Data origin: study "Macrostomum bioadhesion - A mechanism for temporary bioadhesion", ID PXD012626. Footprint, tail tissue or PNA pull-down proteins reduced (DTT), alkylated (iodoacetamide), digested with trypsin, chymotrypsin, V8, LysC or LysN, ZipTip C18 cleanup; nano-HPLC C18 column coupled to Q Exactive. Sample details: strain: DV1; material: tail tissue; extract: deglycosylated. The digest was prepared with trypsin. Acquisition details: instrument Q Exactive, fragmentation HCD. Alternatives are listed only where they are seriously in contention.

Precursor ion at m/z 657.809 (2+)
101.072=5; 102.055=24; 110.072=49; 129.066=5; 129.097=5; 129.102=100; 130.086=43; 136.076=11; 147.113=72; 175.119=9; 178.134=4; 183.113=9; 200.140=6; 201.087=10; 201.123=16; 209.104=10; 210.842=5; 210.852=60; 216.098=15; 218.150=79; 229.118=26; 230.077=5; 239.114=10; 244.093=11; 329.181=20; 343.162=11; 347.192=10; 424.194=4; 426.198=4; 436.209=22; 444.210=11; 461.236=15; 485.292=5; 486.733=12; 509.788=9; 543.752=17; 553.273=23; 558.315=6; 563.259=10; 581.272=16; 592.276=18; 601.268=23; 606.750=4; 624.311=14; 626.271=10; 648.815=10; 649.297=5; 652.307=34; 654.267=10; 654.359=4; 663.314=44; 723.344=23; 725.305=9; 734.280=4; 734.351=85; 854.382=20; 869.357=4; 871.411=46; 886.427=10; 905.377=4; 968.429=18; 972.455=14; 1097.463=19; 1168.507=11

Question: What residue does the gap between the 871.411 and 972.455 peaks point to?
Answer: The gap equals 101.044 and corresponds to threonine (T), which has a residue mass of 101.048.

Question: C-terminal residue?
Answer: K (lysine).

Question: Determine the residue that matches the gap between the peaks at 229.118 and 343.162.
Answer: That is a gap of 114.044, so it matches asparagine (N) (residue mass 114.043).

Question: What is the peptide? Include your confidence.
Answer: {"LDNTHAAMNEAK": "near certain, 99%"}

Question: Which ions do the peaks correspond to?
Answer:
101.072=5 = none; 102.055=24 = E immonium; 110.072=49 = H immonium; 129.066=5 = none; 129.097=5 = none; 129.102=100 = y1-H2O; 130.086=43 = y1-NH3; 136.076=11 = none; 147.113=72 = y1; 175.119=9 = none; 178.134=4 = none; 183.113=9 = none; 200.140=6 = y2-H2O; 201.087=10 = int(EA); 201.123=16 = a2; 209.104=10 = int(HA); 210.842=5 = none; 210.852=60 = none; 216.098=15 = int(NT); 218.150=79 = y2; 229.118=26 = b2; 230.077=5 = int(DN); 239.114=10 = int(TH); 244.093=11 = int(NE); 329.181=20 = y3-H2O; 343.162=11 = b3; 347.192=10 = y3; 424.194=4 = int(NTHA); 426.198=4 = b4-H2O; 436.209=22 = y8++; 444.210=11 = b4; 461.236=15 = y4; 485.292=5 = none; 486.733=12 = y9++; 509.788=9 = none; 543.752=17 = y10++; 553.273=23 = a5; 558.315=6 = none; 563.259=10 = b5-H2O; 581.272=16 = b5; 592.276=18 = y5; 601.268=23 = y11++; 606.750=4 = none; 624.311=14 = a6; 626.271=10 = none; 648.815=10 = none; 649.297=5 = prec-NH3++; 652.307=34 = b6; 654.267=10 = none; 654.359=4 = none; 663.314=44 = y6; 723.344=23 = b7; 725.305=9 = none; 734.280=4 = none; 734.351=85 = y7; 854.382=20 = b8; 869.357=4 = none; 871.411=46 = y8; 886.427=10 = none; 905.377=4 = none; 968.429=18 = b9; 972.455=14 = y9; 1097.463=19 = b10; 1168.507=11 = b11

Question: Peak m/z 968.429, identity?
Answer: It is b9 at m/z 968.429: the first 9 residues (LDNTHAAMN), charge 1+.